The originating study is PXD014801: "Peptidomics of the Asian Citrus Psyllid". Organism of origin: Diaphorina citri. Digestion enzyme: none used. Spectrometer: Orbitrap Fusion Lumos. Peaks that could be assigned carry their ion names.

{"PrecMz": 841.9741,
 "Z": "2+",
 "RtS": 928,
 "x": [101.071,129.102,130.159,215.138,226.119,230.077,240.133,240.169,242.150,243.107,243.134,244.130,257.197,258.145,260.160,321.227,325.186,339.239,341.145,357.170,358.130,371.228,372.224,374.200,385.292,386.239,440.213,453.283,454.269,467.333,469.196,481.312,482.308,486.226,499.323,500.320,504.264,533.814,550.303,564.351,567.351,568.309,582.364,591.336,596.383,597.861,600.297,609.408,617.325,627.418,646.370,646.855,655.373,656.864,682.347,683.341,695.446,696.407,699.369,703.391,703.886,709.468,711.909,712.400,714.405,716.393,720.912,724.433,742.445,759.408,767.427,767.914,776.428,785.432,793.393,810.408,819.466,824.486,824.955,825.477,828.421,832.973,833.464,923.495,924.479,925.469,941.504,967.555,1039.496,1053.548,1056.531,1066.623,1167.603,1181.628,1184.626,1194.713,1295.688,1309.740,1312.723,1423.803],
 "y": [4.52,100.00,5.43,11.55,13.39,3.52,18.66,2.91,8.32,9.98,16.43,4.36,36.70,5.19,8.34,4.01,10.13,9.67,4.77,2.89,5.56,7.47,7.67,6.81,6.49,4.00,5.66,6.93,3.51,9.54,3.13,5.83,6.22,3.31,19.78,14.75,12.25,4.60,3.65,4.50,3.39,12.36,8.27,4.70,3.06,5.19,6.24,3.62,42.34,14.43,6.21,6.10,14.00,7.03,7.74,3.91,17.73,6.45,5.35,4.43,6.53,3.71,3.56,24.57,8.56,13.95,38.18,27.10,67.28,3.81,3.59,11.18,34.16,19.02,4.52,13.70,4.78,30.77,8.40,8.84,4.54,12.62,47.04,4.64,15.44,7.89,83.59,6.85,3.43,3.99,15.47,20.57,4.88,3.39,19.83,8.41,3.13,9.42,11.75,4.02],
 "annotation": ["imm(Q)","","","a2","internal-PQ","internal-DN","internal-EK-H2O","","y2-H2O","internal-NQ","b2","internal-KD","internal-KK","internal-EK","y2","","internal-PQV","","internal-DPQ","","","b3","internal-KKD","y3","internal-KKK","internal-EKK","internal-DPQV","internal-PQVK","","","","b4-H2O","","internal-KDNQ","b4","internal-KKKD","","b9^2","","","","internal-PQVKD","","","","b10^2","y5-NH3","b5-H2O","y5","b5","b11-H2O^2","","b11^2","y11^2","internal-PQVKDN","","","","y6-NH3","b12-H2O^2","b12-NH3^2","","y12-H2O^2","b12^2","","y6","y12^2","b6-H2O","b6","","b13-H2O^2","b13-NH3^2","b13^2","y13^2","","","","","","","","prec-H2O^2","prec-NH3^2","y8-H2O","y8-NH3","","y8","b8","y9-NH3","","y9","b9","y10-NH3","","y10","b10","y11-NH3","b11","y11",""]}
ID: LEKKKDPQVKDNQL (very high)
Molecular formula: C73H127N21O24; Theoretical neutral mass: 1681.9363 Da; Mass error: -1.6 ppm; Bonds covered: 12 of 13; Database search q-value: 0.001; Protein: Neprilysin-1-like (LOC103512868, A0A3Q0J0M1); Location: 41-54; Species: Diaphorina citri; Residues the ladder does not order: P7-Q8